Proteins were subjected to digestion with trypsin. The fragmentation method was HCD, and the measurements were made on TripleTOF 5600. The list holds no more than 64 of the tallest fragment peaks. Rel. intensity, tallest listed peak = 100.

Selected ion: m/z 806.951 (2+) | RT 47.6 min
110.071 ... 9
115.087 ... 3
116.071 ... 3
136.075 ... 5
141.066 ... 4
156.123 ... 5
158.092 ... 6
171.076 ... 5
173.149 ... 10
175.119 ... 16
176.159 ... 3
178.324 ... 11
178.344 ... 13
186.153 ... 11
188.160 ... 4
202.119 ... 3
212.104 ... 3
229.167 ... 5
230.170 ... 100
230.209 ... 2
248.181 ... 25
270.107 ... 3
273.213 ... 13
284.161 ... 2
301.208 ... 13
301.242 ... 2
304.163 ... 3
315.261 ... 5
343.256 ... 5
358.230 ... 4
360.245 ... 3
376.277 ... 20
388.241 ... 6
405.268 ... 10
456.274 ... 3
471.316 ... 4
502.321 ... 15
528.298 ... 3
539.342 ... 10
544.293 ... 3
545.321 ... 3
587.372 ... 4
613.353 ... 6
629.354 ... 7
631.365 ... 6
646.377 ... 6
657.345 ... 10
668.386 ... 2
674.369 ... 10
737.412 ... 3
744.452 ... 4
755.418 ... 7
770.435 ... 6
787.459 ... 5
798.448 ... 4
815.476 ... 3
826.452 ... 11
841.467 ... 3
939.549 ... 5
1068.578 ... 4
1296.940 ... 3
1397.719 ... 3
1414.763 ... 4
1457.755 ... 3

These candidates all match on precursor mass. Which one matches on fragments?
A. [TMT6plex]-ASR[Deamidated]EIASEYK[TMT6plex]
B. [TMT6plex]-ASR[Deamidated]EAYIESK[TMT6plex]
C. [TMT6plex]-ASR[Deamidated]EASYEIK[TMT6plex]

A, sequence [TMT6plex]-ASR[Deamidated]EIASEYK[TMT6plex]. Number of matched b and y ions: 12 for A, 7 for B and 7 for C.

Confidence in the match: probable, 90%
Ion assignments:
136.075 → Imm-Y
230.170 → intact tag
273.213 → a1
301.208 → b1
360.245 → a2
376.277 → y1
388.241 → b2
528.298 → b3-NH3
539.342 → y2
545.321 → b3
646.377 → a4
657.345 → b4-NH3
668.386 → y3
674.369 → b4
737.412 → y4-H2O
755.418 → y4
770.435 → b5-NH3
787.459 → b5
798.448 → precursor-NH3 2+
826.452 → y5
841.467 → b6-NH3
939.549 → y6
1068.578 → y7